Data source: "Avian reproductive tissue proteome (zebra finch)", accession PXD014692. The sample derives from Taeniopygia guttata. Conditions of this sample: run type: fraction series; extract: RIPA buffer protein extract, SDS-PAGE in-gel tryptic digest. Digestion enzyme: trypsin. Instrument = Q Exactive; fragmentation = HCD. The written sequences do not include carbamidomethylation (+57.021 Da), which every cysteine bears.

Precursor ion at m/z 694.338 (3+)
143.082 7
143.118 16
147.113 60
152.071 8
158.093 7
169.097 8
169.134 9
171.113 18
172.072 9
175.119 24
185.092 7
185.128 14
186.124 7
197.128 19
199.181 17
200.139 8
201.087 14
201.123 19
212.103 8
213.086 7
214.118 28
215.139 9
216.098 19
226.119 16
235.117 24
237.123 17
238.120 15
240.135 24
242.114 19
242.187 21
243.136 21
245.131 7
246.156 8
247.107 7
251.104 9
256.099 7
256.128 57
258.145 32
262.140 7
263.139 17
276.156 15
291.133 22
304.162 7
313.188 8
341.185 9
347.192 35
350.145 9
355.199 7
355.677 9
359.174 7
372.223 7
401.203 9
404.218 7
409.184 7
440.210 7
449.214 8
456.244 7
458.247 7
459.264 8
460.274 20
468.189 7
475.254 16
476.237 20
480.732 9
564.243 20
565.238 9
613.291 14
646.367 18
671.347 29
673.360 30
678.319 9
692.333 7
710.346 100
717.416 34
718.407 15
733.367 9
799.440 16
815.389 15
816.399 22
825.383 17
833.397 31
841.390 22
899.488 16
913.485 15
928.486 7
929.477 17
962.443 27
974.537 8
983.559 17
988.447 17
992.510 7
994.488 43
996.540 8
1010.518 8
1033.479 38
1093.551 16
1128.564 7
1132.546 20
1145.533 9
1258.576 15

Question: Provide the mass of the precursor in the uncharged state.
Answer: Neutral mass = 3 × (m/z − 1.00728) = 2079.992 Da.

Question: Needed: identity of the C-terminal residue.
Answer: Lysine (K)

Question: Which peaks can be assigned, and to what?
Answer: 147.113: y1 +K, 262.140: y2 +D, 476.237: y4 +DV, 613.291: y5 +H, 710.346: y6 +P, 355.677: y6++, 994.488: y9 +GNL, 1093.551: y10 +V, 841.390: b7, 988.447: b8 +F, 1258.576: b11 +VGN, 692.333: y6-H2O, 350.145: PHD internal, 449.214: PHDV internal, 564.243: PHDVD internal, 565.238: PDSHQ internal, 678.319: PDSHQL internal

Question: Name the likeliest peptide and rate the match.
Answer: YPDSHQLFVGNLPHDVDK [near certain, 99%]

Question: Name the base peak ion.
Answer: Identity of m/z 710.346: y6 - the last 6 residues (PHDVDK), charge 1+.

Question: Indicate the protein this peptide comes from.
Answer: G3BP stress granule assembly factor 1 (G3BP1, H0YR71), residues 335 to 352.